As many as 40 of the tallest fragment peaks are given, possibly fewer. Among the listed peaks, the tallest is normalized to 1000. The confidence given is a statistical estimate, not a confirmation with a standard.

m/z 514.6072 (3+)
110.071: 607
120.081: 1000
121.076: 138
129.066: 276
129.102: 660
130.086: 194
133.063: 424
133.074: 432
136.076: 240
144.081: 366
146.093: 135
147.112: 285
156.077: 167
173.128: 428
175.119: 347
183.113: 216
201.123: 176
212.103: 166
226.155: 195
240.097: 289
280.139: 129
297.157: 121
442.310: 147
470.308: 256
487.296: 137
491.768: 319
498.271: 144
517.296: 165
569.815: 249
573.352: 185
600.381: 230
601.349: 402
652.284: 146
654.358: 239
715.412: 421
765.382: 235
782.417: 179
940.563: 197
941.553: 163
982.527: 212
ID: QQFGVSLQHLQEK
Match confidence: 0.99
Other possibilities: none
Mods: none
Formula: C68H108N20O21
Mass error: -0.0 ppm
Matched intensity: 40%
Protein match: Rho GTPase-activating protein 1 (ARHGAP1, Q07960)
Position in protein: 240-252
Neutral mass: 1540.800 Da
Residues whose order the peaks leave open: Q1-V5, S6-L7, L10-E12
Peak labels:
110.071: 607 = imm. H
120.081: 1000 = imm. F
121.076: 138 = unknown
129.066: 276 = unknown
129.102: 660 = y1-H2O
130.086: 194 = y1-NH3
133.063: 424 = unknown
133.074: 432 = unknown
136.076: 240 = unknown
144.081: 366 = unknown
146.093: 135 = unknown
147.112: 285 = y1
156.077: 167 = unknown
173.128: 428 = unknown
175.119: 347 = unknown
183.113: 216 = unknown
201.123: 176 = unknown
212.103: 166 = unknown
226.155: 195 = unknown
240.097: 289 = b2-NH3
280.139: 129 = unknown
297.157: 121 = unknown
442.310: 147 = unknown
470.308: 256 = unknown
487.296: 137 = unknown
491.768: 319 = y8++
498.271: 144 = unknown
517.296: 165 = y4
569.815: 249 = unknown
573.352: 185 = unknown
600.381: 230 = unknown
601.349: 402 = unknown
652.284: 146 = unknown
654.358: 239 = y5
715.412: 421 = unknown
765.382: 235 = y6-NH3
782.417: 179 = y6
940.563: 197 = unknown
941.553: 163 = unknown
982.527: 212 = y8

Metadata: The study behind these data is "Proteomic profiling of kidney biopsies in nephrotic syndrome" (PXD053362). In terms of species, the sample is from Homo sapiens. Sample conditions: material: laser-microdissected kidney biopsy tissue (FFPE); clinical group: idiopathic nephrotic syndrome. enzyme=trypsin. Instrument: Orbitrap Exploris 480 (fragmentation by HCD).